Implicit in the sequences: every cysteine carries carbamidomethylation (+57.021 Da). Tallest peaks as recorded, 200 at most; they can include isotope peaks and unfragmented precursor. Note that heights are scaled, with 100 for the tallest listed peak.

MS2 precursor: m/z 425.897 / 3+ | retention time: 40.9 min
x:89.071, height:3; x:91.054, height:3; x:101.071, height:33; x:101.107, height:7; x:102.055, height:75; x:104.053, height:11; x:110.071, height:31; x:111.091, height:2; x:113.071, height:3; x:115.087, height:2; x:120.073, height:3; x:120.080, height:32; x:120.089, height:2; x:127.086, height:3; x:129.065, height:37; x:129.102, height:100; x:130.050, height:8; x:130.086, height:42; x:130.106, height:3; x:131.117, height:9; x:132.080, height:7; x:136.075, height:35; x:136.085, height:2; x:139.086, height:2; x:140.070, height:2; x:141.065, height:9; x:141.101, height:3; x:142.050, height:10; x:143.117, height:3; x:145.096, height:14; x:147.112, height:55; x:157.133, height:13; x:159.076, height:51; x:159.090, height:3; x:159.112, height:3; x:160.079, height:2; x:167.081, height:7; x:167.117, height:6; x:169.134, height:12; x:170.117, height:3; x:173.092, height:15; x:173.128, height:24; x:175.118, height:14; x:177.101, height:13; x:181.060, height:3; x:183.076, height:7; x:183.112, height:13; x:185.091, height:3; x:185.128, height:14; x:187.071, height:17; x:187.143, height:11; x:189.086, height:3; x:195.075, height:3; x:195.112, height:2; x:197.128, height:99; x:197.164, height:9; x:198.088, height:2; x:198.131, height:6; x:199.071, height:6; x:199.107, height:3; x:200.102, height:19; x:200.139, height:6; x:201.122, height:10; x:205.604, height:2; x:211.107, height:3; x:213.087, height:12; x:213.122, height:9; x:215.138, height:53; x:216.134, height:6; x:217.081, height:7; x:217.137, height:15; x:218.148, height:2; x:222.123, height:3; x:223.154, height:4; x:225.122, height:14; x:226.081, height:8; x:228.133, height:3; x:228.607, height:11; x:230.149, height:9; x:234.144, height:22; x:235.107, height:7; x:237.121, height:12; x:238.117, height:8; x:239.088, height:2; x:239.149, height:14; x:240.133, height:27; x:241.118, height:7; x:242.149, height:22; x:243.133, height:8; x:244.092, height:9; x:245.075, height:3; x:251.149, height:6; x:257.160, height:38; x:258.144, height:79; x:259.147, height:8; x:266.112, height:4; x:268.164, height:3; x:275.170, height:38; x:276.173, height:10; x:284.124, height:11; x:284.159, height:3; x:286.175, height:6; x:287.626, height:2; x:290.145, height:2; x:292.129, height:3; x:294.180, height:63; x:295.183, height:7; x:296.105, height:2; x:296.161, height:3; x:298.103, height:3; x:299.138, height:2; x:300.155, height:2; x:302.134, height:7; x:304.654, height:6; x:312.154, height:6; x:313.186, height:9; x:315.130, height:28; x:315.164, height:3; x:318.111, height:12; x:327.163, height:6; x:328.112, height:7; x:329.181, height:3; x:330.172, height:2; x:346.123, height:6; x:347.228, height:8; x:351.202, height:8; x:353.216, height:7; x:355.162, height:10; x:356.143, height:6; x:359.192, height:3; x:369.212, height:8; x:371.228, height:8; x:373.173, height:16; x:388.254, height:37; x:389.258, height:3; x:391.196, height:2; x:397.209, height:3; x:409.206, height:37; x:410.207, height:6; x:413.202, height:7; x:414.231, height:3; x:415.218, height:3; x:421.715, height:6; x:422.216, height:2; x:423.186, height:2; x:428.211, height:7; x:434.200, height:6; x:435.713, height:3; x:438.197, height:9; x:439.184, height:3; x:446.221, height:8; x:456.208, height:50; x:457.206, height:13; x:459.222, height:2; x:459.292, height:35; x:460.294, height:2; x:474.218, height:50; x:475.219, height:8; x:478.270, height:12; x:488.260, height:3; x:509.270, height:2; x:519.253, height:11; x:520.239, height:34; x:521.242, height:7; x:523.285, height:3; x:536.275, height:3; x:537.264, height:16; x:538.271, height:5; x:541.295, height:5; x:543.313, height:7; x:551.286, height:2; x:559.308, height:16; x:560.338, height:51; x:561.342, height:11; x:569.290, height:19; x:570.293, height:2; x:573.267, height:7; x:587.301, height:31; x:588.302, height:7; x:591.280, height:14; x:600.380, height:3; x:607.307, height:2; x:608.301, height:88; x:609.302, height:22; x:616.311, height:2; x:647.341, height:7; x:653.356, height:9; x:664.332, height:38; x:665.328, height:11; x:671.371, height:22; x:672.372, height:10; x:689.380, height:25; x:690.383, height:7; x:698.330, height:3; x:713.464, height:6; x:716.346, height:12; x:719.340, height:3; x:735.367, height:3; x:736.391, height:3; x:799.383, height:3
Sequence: KEDTLETAIQK
ID confidence: 99%
Elemental formula: C54H94N14O21 | Explained intensity: 41% | Order not shown by the fragments: K1-E2
Ions assigned:
  129.102 y1-H2O
  258.144 b2
  102.055 Imm-E
  147.112 y1
  560.338 y5
  456.208 b4-H2O
  474.218 b4
  130.086 y1-NH3
  257.160 y2-H2O
  275.170 y2
  388.254 y3
  459.292 y4
  101.071 Imm-Q
  587.301 b5
  240.133 b2-H2O
  689.380 y6
  671.371 y6-H2O
  569.290 b5-H2O
  559.308 a5
  373.173 b3
  716.346 b6
  561.342 y5 iso1
  284.124 internal ETA-H2O
  228.607 b4-H2O++
  276.173 y2 iso1
  355.162 b3-H2O
  672.372 y6-H2O iso1
  313.186 internal AIQ
  230.149 y4++
  259.147 b2 iso1
  475.219 b4 iso1
  371.228 y3-NH3
  446.221 a4
  328.112 internal EDT-H2O
  588.302 b5 iso1
  241.118 b2-NH3
  101.107 a1
  543.313 y5-NH3
  690.383 y6 iso1
  302.134 internal ETA
  356.143 b3-NH3
  346.123 internal EDT
  286.175 internal TAI
  389.258 y3 iso1
  415.218 internal LETA
  698.330 b6-H2O
  268.164 internal TAI-H2O
  130.106 y1-H2O iso1
  414.231 internal TAIQ
  799.383 b7-H2O
  435.713 b8-H2O++
  570.293 b5-H2O iso1
  460.294 y4 iso1

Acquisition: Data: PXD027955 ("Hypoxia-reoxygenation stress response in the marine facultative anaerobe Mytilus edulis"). Species of origin: Mytilus edulis. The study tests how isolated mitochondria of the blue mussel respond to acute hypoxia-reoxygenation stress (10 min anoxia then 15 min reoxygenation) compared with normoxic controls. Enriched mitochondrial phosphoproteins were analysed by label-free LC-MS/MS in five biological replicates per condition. Recorded for this sample: material: digestive gland mitochondria; extract: phosphoprotein enrichment; treatment: hypoxia-reoxygenation (10 min anoxia, 15 min reoxygenation). Protease used: trypsin. Which instrument? Q Exactive.